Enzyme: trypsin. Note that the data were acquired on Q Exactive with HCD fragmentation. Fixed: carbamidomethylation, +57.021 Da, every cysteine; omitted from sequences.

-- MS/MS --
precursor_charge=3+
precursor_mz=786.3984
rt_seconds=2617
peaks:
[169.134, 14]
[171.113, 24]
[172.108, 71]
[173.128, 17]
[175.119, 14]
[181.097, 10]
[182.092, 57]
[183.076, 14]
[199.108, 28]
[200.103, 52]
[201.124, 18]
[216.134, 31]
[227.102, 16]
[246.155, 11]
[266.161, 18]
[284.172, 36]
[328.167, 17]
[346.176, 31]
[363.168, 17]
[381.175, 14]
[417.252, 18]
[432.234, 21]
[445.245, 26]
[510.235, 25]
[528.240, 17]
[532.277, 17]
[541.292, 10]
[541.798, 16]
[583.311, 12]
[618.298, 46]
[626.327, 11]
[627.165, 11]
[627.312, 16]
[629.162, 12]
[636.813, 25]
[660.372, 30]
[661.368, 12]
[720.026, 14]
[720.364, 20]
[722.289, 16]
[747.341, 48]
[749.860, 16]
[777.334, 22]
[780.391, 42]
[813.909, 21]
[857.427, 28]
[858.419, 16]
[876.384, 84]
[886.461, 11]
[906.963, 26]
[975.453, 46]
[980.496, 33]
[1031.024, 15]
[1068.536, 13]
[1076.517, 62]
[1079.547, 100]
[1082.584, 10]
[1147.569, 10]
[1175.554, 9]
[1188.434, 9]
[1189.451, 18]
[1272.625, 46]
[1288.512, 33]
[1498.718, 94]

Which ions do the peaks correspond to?
175.119	y1 +R
246.155	y2 +A
432.234	y3 +W
618.298	y5 +GE
747.341	y6 +E
876.384	y7 +E
975.453	y8 +V
1175.554	y10 +VT
1272.625	y11 +P
636.813	y11^2
1498.718	y13 +PE
749.860	y13^2
813.909	y14^2 +K
857.427	y15^2 +S
906.963	y16^2 +V
980.496	y17^2 +F
1031.024	y18^2 +T
1079.547	y19^2 +P
200.103	b2 +QA
182.092	b2-H2O
183.076	b2-NH3
381.175	b4-NH3
528.240	b5-NH3
626.327	b6-H2O
627.312	b6-NH3
1068.536	b10-NH3
172.108	a2
780.391	p-H2O^3
171.113	int(PT-CO)
173.128	int(VT-CO)
181.097	int(PT-H2O)
199.108	int(PT)
201.124	int(VT)
216.134	int(SK)
227.102	int(PE)
328.167	int(PTF-H2O)
346.176	int(PTF)
445.245	int(PTFV)
532.277	int(PTFVS)
660.372	int(PTFVSK)

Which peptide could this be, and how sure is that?
QAPTFVSKPEPVTVEEGEWAR
Conf.: 99%

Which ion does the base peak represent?
m/z 1079.547 is identified as y19^2, representing the last 19 residues (PTFVSKPEPVTVEEGEWAR), charge 2+.

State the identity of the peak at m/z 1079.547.
What appears at m/z 1079.547 is y19^2, namely the last 19 residues (PTFVSKPEPVTVEEGEWAR), charge 2+.

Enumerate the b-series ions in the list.
b2.